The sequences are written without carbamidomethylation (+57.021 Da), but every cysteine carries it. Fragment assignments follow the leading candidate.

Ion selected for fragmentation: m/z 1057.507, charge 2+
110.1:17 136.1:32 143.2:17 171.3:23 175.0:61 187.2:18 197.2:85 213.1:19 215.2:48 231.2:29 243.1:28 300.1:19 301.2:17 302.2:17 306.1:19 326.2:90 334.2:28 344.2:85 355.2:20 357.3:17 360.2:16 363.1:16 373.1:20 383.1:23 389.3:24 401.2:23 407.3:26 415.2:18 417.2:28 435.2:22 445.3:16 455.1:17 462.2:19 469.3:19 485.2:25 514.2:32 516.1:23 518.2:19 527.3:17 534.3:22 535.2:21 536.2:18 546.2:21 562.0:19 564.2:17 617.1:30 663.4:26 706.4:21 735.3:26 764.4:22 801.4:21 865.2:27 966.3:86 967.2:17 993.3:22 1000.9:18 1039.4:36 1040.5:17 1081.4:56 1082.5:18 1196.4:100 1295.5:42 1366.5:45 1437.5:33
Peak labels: 1196.4: y10; 326.2: b3-H2O; 966.3: y8; 344.2: b3; 197.2: b2-H2O; 175.0: y1; 1081.4: y9; 215.2: b2; 1366.5: y12; 1295.5: y11; 1437.5: y13; 514.2: b5; 136.1: Y immonium; 865.2: y7; 663.4: y5; 407.3: y3; 764.4: y6; 801.4: b8-H2O; 518.2: y4-NH3; 306.1: y2; 1000.9: y18^2; 1082.5: y9 M+1; 187.2: a2; 967.2: y8 M+1
Best hit: LTELGYAAVDDTTTQQTMR - 99%
Intensity explained: 55% | Precursor neutral mass: 2112.999 Da | Order not fixed by the main ion series: L4-G5

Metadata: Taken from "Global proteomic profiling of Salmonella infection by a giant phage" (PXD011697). Material from Salmonella phage SPN3US was analysed. Sample details: material: cells; medium: M9CA medium with glucose. The proteins underwent trypsin digestion. MS/MS acquired on Orbitrap Fusion Lumos. Fragments were measured at unit resolution, so match them within 0.5 m/z.